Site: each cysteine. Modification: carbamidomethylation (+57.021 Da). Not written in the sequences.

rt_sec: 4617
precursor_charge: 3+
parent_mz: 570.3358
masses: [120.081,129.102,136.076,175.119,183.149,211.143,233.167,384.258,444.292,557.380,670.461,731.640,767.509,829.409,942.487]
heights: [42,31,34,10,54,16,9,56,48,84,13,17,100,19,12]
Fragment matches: 175.119: y(1) | 444.292: y(4) | 557.380: y(5) | 670.461: y(6) | 767.509: y(7) | 384.258: y(7)^2 | 829.409: b(7) | 942.487: b(8) | 183.149: internal LP-CO | 211.143: internal LP
Match: SK[GG]AEELGLPILGVLR, 0.90
Molecular formula: C76H133N21O23 | Precursor error: -1.6 ppm | Explained intensity: 76% | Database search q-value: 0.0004 | Measured neutral mass: 1707.986 Da | Stretches of unproven order: S1-G7, G12-L14

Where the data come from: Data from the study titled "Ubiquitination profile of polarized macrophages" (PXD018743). organism=Mus musculus. Recorded for this sample: material: macrophages; treatment: vehicle (PBS); extract: K-ε-GG ubiquitin remnant peptide enrichment. Digested with trypsin. The fragmentation method was HCD, and the measurements were made on Q Exactive.